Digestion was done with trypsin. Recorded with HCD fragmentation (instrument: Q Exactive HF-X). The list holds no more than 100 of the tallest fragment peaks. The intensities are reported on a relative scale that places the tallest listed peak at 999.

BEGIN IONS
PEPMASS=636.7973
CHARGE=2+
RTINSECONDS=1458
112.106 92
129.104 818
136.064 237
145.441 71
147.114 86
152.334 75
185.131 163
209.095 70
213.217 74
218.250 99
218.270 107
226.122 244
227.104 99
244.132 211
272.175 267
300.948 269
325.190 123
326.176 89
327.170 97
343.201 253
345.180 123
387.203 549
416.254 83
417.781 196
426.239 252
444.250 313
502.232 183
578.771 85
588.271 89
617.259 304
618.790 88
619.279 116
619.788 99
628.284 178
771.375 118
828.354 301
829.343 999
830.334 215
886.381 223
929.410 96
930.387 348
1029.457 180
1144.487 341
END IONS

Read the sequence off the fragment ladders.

Given a precursor m/z of 636.7973 and a charge of 2+, the neutral mass equals 1271.580 Da.

Start at 19.018 (water plus a proton) and follow the y series from the C-terminus:
y2 272.175: +253.157 = a gap that could be P + R
y3 387.203: +115.028 = D
y4 502.232: +115.029 = D
y5 617.259: +115.027 = a gap consistent with D
y7 829.343: +212.084 = a gap that could be D + P
y8 930.387: +101.044 = T
y9 1029.457: +99.070 = V
y10 1144.487: +115.030 = D
From the final y ion to the full peptide (MH+): 128.10 = K

b-ion ladder, read starting at the N-terminus, from a single proton (1.007):
b2 244.132: +243.125 = a gap that could be D + K, or R + S
b3 343.201: +99.069 = V
b4 444.250: +101.049 = T
b 886.381: +442.131 = an unread stretch
MH+ less water exceeds the last b ion by 368.20, corresponding to an unread stretch

These singly charged ions give only part of the sequence: KDVT<gap 212.084><gap 115.027>DD<gap 253.157>.

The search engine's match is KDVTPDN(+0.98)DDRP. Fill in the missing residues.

Gap 212.084 -> PD (212.080)
Gap 115.027 -> N(+0.98) (115.027)
Gap 253.157 -> RP (253.154)
Calculated mass 1271.563 Da; observed 1271.580 Da.

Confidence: 99%
Assignments: b2-H2O (226.12) | b2-NH3 (227.10) | b2 (244.13) | y2 (272.18) | b3-H2O (325.19) | b3-NH3 (326.18) | b3 (343.20) | y3 (387.20) | a4 (416.25) | b4-H2O (426.24) | b4 (444.25) | y4 (502.23) | y5 (617.26) | p-NH3^2 (628.28) | y7 (829.34) | b8 (886.38) | y8 (930.39) | y9 (1029.46) | y10 (1144.49)